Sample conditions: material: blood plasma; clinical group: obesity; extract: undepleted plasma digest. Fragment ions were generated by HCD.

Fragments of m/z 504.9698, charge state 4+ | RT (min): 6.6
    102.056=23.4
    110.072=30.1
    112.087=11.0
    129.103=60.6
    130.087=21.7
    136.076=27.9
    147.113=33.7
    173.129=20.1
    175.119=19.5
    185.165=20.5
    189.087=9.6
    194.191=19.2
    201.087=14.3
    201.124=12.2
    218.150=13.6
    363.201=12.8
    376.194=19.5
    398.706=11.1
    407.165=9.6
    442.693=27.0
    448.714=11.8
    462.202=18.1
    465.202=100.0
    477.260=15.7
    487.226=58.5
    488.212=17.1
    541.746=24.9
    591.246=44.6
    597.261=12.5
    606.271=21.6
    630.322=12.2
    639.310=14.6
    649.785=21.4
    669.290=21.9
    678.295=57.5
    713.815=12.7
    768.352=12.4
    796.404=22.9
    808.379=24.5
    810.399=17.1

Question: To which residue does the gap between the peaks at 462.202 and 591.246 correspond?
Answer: A residue mass of 129.043, that of glutamate (E), matches the observed gap of 129.044.

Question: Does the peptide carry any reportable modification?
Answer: Yes. Present: oxidation on M2.

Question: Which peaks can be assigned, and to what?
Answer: 102.06 immonium E, 110.07 immonium H, 129.10 y1-H2O+, 130.09 y1-NH3+, 147.11 y1+, 448.71 y8++, 462.20 b4+, 541.75 y10++, 591.25 b5+, 597.26 y11-H2O++, 606.27 y11++, 630.32 y6+, 649.79 y12++, 669.29 y13-H2O++, 678.30 y13++, 713.82 y14++

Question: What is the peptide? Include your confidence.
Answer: KM(ox)ADEAGSEADHEGTHSTK
Certainty: 0.99